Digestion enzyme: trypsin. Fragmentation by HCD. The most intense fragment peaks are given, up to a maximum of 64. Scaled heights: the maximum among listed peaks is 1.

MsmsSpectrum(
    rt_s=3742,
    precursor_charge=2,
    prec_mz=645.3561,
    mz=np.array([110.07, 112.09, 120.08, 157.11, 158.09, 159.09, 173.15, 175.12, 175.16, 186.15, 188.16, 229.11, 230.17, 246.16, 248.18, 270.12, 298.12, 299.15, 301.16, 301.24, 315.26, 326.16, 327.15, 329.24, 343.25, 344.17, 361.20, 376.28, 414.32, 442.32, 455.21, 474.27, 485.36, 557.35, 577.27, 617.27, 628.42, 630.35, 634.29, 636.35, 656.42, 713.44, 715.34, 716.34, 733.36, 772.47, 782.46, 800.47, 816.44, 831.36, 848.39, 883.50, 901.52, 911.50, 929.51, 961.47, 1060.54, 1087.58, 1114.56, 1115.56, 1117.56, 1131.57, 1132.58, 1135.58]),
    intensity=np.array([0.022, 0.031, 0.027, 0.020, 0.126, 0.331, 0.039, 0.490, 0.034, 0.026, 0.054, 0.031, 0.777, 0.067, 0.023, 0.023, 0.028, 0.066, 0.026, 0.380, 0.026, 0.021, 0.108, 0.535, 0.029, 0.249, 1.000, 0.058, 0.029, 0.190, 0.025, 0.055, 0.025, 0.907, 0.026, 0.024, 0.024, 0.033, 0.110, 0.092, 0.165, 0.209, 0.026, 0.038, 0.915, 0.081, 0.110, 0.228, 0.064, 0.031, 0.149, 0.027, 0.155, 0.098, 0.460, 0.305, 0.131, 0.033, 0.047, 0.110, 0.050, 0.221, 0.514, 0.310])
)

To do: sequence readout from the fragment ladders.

Precursor neutral mass is 1288.698 Da (m/z 645.3561, charge state 2+).

Beginning at water plus a proton (19.018), read the y ions from the C-terminus:
y1 175.12: +156.10 = R
y2 361.20: +186.08 = W
y4 577.27: +216.07 = a mass that would fit D + T, or E + S
y5 634.29: +57.02 = G
y6 733.36: +99.07 = V
y7 848.39: +115.03 = D
y8 961.47: +113.08 = L/I
Mass difference, last y ion to MH+: 328.23 = V with the terminal +229.16

Take a proton (1.007) as the start and read the b series from the N-terminus:
b1 329.24: +328.23 = V with the terminal +229.16
b2 442.32: +113.08 = L/I
b3 557.35: +115.03 = D
b4 656.42: +99.07 = V
b5 713.44: +57.02 = G
b6 800.47: +87.03 = S
b7 929.51: +129.04 = E
Beyond the last b ion, up to the whole peptide (MH+, less water): 342.18 = a mass that would fit R + W

[TMT6plex]-VIDVGSEWR is the matched peptide, and its calculated mass is 1288.698 Da. The masses do not tell L from I, so that choice is not read from the ladders.

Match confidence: 0.99
Explained peaks:
| m/z | ion |
|---|---|
| 175.12 | y1+ |
| 361.20 | y2+ |
| 577.27 | y4+ |
| 634.29 | y5+ |
| 733.36 | y6+ |
| 848.39 | y7+ |
| 961.47 | y8+ |
| 329.24 | b1+ |
| 442.32 | b2+ |
| 557.35 | b3+ |
| 656.42 | b4+ |
| 713.44 | b5+ |
| 800.47 | b6+ |
| 929.51 | b7+ |
| 157.11 | y1-H2O+ |
| 158.09 | y1-NH3+ |
| 344.17 | y2-NH3+ |
| 617.27 | y5-NH3+ |
| 715.34 | y6-H2O+ |
| 716.34 | y6-NH3+ |
| 831.36 | y7-NH3+ |
| 782.46 | b6-H2O+ |
| 911.50 | b7-H2O+ |
| 301.24 | a1+ |
| 414.32 | a2+ |
| 628.42 | a4+ |
| 772.47 | a6+ |
| 901.52 | a7+ |
| 636.35 | parent-H2O++ |
| 112.09 | Imm-R-NH3 |
| 159.09 | Imm-W |
| 230.17 | whole tag |